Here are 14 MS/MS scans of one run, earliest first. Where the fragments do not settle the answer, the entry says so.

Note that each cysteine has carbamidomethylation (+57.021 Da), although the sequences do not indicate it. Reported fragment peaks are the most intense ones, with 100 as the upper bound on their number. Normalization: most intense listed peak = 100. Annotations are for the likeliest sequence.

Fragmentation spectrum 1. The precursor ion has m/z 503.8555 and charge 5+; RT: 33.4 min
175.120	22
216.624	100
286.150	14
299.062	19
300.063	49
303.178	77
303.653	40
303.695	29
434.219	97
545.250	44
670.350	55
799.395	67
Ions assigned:
y1: 175.120
y2-NH3: 286.150
y2: 303.178
y3: 434.219
y4-NH3: 545.250
b6: 670.350
b7: 799.395
Rank 1: RVGLEDEINKKPNQMSGGQMQR, probability 60%

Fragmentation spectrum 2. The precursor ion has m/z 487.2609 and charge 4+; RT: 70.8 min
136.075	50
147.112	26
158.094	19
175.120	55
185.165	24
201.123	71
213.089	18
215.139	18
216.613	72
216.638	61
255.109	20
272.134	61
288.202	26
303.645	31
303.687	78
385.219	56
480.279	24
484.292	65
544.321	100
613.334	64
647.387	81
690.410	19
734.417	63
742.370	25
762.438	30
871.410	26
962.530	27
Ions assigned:
y1: 147.112
int. LS: 201.123
b2-NH3: 255.109
b2: 272.134
b3: 385.219
b4: 484.292
b5: 613.334
y5: 647.387
y6: 734.417
b6: 742.370
b7: 871.410
y8: 962.530
Rank 1: DRLVEEELDLSPFQKK, probability 99%

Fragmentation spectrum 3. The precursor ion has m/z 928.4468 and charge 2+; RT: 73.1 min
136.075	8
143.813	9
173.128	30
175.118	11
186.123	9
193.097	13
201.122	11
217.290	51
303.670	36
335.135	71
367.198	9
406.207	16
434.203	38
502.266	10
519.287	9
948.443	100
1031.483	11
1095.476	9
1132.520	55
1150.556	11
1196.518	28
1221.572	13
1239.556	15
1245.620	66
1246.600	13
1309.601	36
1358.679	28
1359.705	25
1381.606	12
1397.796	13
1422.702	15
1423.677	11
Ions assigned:
Imm-Y: 136.075
y1: 175.118
a2: 193.097
b3: 335.135
a4: 406.207
b4: 434.203
y8: 948.443
y9-CH4SO: 1031.483
y9: 1095.476
y10-CH4SO: 1132.520
y10: 1196.518
y11: 1309.601
y12: 1422.702
Rank 1: GYNVIITM(ox)PETMSVER, probability 90%

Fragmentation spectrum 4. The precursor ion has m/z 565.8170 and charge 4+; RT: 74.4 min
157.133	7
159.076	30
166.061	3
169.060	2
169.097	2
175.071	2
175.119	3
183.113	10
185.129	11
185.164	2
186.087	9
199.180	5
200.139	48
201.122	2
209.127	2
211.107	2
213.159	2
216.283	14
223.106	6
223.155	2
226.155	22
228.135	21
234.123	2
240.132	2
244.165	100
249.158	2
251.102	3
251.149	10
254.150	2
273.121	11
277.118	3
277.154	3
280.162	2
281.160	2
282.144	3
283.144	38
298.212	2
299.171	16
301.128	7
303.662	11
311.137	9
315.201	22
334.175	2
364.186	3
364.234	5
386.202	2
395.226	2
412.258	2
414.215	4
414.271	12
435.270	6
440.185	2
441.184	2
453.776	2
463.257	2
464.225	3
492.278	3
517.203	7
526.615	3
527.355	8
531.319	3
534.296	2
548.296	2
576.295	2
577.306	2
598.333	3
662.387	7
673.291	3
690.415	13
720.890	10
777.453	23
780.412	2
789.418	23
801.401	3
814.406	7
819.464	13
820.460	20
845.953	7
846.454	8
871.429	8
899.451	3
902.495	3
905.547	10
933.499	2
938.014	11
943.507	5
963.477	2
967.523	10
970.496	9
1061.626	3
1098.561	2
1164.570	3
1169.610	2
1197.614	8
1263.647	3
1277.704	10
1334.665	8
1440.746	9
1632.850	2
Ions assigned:
int. IA-CO: 157.133
b2: 159.076
int. AP: 169.097
int. IA: 185.129
int. IV-CO: 185.164
int. AN: 186.087
int. NI-CO: 200.139
int. IV: 213.159
int. SY-CO: 223.106
int. IH-CO: 223.155
y2-H2O: 226.155
int. NI: 228.135
y2: 244.165
int. YI-CO: 249.158
int. SY: 251.102
int. IH: 251.149
b3: 273.121
int. YI: 277.154
int. IAL: 298.212
int. ANI: 299.171
int. HY: 301.128
y3: 315.201
int. SYI: 364.186
int. LIH: 364.234
b4: 386.202
int. IHY: 414.215
y4: 414.271
int. ALIH: 435.270
int. SYIV: 463.257
int. KSYI: 492.278
int. HYTD: 517.203
y14+++: 526.615
y5: 527.355
y10++: 531.319
y6: 690.415
y13++: 720.890
y7: 777.453
y14-H2O++: 780.412
y14++: 789.418
b8: 820.460
y15++: 845.953
y15++ isotope: 846.454
y16++: 902.495
y8: 905.547
y17++: 938.014
y10: 1061.626
y12: 1277.704
Rank 1: SANIALIHYTDGVKSYIVAPK, probability 90%

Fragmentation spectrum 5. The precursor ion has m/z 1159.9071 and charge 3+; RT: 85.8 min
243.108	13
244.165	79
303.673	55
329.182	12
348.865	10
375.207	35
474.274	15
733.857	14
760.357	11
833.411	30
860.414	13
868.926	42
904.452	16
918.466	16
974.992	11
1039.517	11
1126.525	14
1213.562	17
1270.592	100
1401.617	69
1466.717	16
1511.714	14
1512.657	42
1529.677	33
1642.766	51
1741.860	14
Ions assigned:
int. QN: 243.108
y2: 244.165
b3: 329.182
y3: 375.207
y4: 474.274
b13++: 733.857
b15++: 833.411
b16-NH3++: 860.414
b16++: 868.926
b17++: 918.466
b18++: 974.992
y9: 1039.517
y10: 1126.525
y11: 1213.562
y12: 1270.592
y13: 1401.617
b13: 1466.717
y14-H2O: 1511.714
y14-NH3: 1512.657
y14: 1529.677
y15: 1642.766
y16: 1741.860
Rank 1: TVQNSDTVKNHELAQAVIQMGSSSDYTVVMPK, probability 90%

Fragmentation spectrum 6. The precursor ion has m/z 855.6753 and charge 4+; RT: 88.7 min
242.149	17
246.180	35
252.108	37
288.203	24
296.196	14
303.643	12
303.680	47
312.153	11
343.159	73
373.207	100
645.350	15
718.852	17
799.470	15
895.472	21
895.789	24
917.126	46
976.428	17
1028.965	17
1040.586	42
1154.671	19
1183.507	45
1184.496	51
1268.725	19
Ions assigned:
y2: 246.180
b3: 343.159
y6: 645.350
y13++: 718.852
Rank 1: INDLTDPNM(ox)LAHLLKYDSTQGRFDGNVEVK, probability 60%

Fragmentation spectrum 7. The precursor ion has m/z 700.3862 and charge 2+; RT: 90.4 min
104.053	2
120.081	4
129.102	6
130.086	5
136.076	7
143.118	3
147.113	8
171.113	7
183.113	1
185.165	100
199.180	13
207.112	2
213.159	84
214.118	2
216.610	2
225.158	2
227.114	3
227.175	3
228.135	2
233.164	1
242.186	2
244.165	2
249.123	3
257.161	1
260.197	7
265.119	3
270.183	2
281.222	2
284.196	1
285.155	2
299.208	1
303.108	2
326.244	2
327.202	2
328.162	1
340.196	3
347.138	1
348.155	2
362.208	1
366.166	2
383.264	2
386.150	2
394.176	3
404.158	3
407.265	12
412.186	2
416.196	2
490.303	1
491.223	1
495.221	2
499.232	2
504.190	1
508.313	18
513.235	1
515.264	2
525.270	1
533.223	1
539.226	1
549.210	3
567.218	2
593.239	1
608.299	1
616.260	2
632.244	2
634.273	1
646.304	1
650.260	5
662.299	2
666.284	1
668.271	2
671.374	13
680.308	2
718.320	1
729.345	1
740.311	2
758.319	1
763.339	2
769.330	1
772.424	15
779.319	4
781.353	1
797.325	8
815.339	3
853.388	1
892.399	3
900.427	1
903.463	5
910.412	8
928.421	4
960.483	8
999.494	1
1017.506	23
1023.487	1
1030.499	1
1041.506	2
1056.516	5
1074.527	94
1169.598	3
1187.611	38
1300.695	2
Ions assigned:
Imm-M: 104.053
Imm-F: 120.081
y1-H2O: 129.102
y1-NH3: 130.086
Imm-Y: 136.076
int. IG-CO: 143.118
y1: 147.113
int. IG: 171.113
a2: 185.165
int. LI-CO: 199.180
b2: 213.159
int. LI: 227.175
int. IGG: 228.135
y2-H2O: 242.186
int. TF: 249.123
y2: 260.197
int. TY: 265.119
int. LIG: 284.196
int. IGGG: 285.155
b3: 326.244
int. GGMT: 347.138
int. TYT-H2O: 348.155
int. TFL: 362.208
int. TYT: 366.166
b4: 383.264
int. YTF-H2O: 394.176
y3: 407.265
int. YTF: 412.186
y4-H2O: 490.303
y4: 508.313
int. TYTF: 513.235
int. YTFL: 525.270
y5: 671.374
y6: 772.424
y7: 903.463
y8: 960.483
y9-H2O: 999.494
y9: 1017.506
y10-H2O: 1056.516
y10: 1074.527
y11-H2O: 1169.598
y11: 1187.611
y12: 1300.695
Rank 1: VLIGGGMTYTFLK, probability 99%

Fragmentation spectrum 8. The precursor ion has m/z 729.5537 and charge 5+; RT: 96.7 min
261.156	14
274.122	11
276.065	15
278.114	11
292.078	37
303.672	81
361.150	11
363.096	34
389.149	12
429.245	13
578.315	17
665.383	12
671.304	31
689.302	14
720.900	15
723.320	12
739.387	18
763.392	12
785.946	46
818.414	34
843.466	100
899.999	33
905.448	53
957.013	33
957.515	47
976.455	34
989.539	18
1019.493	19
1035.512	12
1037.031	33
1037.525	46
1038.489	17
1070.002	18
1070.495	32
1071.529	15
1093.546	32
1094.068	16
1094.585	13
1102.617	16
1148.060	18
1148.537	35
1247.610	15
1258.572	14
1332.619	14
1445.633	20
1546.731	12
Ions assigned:
int. SCD: 363.096
int. CDI: 389.149
y11++: 665.383
b7-H2O: 671.304
b7: 689.302
y12-NH3++: 720.900
y6: 739.387
y13++: 785.946
y14++: 843.466
y15++: 899.999
y16++: 957.013
y16++ isotope: 957.515
y8: 989.539
y17++: 1037.031
y17++ isotope: 1037.525
y9: 1102.617
Rank 1: SGSDQTIYMSCDILCNIDLQQVIHLHNANKR, probability 90%

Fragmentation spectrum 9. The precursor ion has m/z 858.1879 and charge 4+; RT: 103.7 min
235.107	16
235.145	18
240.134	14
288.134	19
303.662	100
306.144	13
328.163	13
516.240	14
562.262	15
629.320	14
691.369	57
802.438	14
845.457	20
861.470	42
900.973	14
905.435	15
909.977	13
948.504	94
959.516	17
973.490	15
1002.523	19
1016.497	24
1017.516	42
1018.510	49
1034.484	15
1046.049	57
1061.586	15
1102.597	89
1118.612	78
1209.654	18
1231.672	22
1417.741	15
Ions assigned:
int. FS: 235.107
int. FSA-H2O: 288.134
int. FSA: 306.144
b5-H2O: 516.240
y6: 691.369
y17++: 845.457
y8: 861.470
y18-NH3++: 900.973
y9: 948.504
y20++: 1002.523
y21++: 1046.049
y10: 1061.586
y22++: 1102.597
y11: 1118.612
y12: 1231.672
y14: 1417.741
Rank 1: VEFSAMSFNNVLSSVQSGKADIGISGISATKER, probability 90%

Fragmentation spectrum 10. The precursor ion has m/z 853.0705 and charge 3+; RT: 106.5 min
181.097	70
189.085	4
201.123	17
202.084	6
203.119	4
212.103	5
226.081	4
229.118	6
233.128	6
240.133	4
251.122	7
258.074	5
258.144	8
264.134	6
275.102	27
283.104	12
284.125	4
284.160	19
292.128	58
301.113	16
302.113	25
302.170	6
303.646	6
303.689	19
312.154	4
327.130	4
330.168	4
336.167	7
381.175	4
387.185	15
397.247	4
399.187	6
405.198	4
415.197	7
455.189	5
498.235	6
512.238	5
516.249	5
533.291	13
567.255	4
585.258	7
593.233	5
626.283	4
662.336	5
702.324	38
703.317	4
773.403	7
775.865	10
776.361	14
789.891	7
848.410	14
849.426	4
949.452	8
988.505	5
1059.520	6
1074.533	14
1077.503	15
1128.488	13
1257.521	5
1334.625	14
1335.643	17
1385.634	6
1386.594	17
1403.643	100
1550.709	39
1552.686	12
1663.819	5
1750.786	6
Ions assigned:
int. TS: 189.085
int. SI: 201.123
int. PN: 212.103
int. DL: 229.118
y2-H2O: 258.144
a2: 264.134
b2-NH3: 275.102
int. LTS-H2O: 284.160
b2: 292.128
int. WD: 302.113
int. LTS: 302.170
int. DLT-H2O: 312.154
int. PND: 327.130
int. DLT: 330.168
y3-H2O: 387.185
y3: 405.198
int. WDL: 415.197
int. PNDQ: 455.189
y4: 533.291
b4: 593.233
y5: 662.336
y11++: 702.324
y12++: 775.865
y12++ isotope: 776.361
y6: 848.410
y7: 949.452
y8-H2O: 1059.520
y8: 1077.503
y11-H2O: 1385.634
y11-NH3: 1386.594
y11: 1403.643
y12: 1550.709
Rank 1: YQWDLTSIFPNDQTWEKEEK, probability 99%

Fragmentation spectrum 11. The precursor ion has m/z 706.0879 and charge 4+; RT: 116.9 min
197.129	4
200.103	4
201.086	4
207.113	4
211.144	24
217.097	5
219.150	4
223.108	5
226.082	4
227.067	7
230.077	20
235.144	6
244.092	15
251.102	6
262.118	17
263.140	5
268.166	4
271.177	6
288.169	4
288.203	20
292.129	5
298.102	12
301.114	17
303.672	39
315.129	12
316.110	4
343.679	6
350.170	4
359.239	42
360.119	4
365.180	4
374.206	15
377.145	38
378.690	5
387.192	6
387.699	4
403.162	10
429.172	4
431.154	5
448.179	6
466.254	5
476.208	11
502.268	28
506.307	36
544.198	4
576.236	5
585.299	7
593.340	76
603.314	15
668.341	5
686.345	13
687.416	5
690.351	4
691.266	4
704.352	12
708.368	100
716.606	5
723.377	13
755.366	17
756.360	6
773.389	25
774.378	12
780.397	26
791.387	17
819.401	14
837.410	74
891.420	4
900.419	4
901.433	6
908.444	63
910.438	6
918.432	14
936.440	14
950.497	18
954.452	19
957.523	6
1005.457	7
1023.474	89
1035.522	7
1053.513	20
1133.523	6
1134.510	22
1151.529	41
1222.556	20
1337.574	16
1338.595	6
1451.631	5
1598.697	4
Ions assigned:
int. VP: 197.129
int. AQ: 200.103
int. AE: 201.086
int. PI: 211.144
int. SY-CO: 223.108
int. ND: 230.077
int. YV-CO: 235.144
int. QD: 244.092
int. SY: 251.102
int. FN: 262.118
int. YV: 263.140
b3: 268.166
y2-NH3: 271.177
y5-H2O++: 288.169
y2: 288.203
int. YQ: 292.129
int. DAE-H2O: 298.102
int. NDA: 301.114
int. DAQ: 315.129
int. DAE: 316.110
int. SYV: 350.170
y3: 359.239
int. PIY: 374.206
int. FND: 377.145
int. NDAQ: 429.172
int. FNDA: 448.179
int. PIYQ: 502.268
y4: 506.307
y5: 593.340
int. PIYQT: 603.314
y6-H2O: 690.351
y6: 708.368
y7-H2O: 819.401
y7: 837.410
y8-NH3: 891.420
y8: 908.444
y9-H2O: 1005.457
y9: 1023.474
y10-H2O: 1133.523
y10-NH3: 1134.510
y10: 1151.529
y11: 1222.556
y12: 1337.574
y13: 1451.631
y14: 1598.697
Rank 1: AVPIYQTTSYVFNDAQDAEDSFALR, probability 99%

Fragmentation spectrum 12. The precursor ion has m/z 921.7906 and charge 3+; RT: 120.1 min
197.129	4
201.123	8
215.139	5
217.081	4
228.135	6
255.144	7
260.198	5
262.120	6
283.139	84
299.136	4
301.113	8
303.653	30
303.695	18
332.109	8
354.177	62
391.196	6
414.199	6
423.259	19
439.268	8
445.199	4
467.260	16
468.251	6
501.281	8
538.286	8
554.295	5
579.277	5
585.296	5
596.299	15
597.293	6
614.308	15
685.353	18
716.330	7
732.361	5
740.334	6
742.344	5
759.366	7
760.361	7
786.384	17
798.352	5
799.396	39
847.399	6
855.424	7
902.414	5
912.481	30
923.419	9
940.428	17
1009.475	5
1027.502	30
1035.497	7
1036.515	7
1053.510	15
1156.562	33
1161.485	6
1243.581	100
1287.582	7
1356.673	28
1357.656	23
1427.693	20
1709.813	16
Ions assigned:
b2: 201.123
int. SE: 217.081
int. NI: 228.135
y2: 260.198
int. NF: 262.120
int. PGQ: 283.139
int. GEN: 301.113
int. SED: 332.109
int. PGQA: 354.177
y6-H2O++: 391.196
int. GENI: 414.199
y3: 423.259
int. PGQAI: 467.260
y4: 538.286
int. PGQAIS: 554.295
b6-H2O: 596.299
b6-NH3: 597.293
b6: 614.308
y5: 685.353
b7-H2O: 759.366
b7-NH3: 760.361
y6: 799.396
y15++: 855.424
y7: 912.481
b8-NH3: 923.419
b8: 940.428
y8: 1027.502
b9-H2O: 1035.497
b9-NH3: 1036.515
b9: 1053.510
y9: 1156.562
y10: 1243.581
y11: 1356.673
y12: 1427.693
y15: 1709.813
Rank 1: TVGENIYYIPGQAISEDINFDYIK selected as M+1, probability 90%

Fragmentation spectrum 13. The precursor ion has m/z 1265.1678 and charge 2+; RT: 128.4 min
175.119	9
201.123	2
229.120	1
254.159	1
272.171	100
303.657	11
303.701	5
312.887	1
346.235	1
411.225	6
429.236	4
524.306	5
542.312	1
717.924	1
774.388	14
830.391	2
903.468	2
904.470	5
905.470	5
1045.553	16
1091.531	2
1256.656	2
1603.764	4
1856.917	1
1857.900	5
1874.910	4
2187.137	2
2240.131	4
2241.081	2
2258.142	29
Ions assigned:
y1: 175.119
a2: 201.123
b2: 229.120
y2-H2O: 254.159
y2: 272.171
b4-H2O: 411.225
b4: 429.236
b5-H2O: 524.306
b5: 542.312
y9: 1045.553
precursor-NH3++: 1256.656
b17-NH3: 1856.917
y16-NH3: 1857.900
y16: 1874.910
b20-H2O: 2240.131
b20: 2258.142
Rank 1: EVISLIPEEFIVDGFQGIRDPR, probability 90%

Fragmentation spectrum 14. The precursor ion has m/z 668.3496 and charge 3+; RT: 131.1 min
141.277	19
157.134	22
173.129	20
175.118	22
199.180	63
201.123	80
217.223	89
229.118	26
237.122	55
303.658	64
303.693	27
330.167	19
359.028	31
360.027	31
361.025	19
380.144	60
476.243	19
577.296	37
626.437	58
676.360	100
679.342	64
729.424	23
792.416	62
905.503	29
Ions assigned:
a2: 237.122
b3: 380.144
y6: 679.342
y7: 792.416
y8: 905.503
Rank 1: TYDLLTYDILLEQAGFK, probability 90%

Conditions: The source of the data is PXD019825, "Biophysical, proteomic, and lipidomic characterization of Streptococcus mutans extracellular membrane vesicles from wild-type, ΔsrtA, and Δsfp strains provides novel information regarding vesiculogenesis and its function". Sampled organism(s): Streptococcus mutans serotype C. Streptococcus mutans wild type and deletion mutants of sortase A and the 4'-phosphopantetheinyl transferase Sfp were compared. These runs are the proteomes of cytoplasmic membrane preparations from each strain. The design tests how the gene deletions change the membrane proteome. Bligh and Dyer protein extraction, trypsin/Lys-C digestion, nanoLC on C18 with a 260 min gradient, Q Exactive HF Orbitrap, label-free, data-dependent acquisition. Recorded for this sample: material: cytoplasmic membrane; medium: Terleckyj defined medium; genotype: wild type. The digest was prepared with trypsin. What were the spectra measured on? Q Exactive HF.